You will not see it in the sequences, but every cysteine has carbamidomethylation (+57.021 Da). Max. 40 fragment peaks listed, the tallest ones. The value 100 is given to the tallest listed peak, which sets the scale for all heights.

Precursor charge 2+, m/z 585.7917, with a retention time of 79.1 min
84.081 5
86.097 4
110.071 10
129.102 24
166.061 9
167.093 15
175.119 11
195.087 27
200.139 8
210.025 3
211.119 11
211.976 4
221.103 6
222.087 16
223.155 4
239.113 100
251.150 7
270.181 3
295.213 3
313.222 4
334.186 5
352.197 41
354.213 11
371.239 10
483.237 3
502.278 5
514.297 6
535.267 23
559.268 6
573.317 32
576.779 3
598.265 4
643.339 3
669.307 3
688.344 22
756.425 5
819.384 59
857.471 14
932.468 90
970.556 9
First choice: THLMDAMPVR [0.99]
Molecular formula: C49H83N15O14S2; Calculated monoisotopic mass: 1169.5685 Da; Matched intensity: 74%; Bonds covered: 8 of 9; Protein match: Fumarate hydratase class II 2 (fumC2, Q51404); Protein positions: 181-190; Species: Pseudomonas aeruginosa
Interpreted peaks:
86.097  immonium L/I
110.071  immonium H
175.119  y1
211.119  a2
221.103  b2-H2O
223.155  int(HL-CO)
239.113  b2
251.150  int(HL)
334.186  b3-H2O
352.197  b3
354.213  y3-NH3
371.239  y3
483.237  b4
502.278  y4
535.267  y9++
573.317  y5
598.265  b5
669.307  b6
688.344  y6
819.384  y7
932.468  y8

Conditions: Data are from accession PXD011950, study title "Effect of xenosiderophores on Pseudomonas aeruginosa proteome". The sample material stems from Pseudomonas aeruginosa PAO1. Recorded for this sample: strain: PAO1; material: cell lysate; medium: iron-starvation medium. The digest was prepared with trypsin. MS instrument: Q Exactive.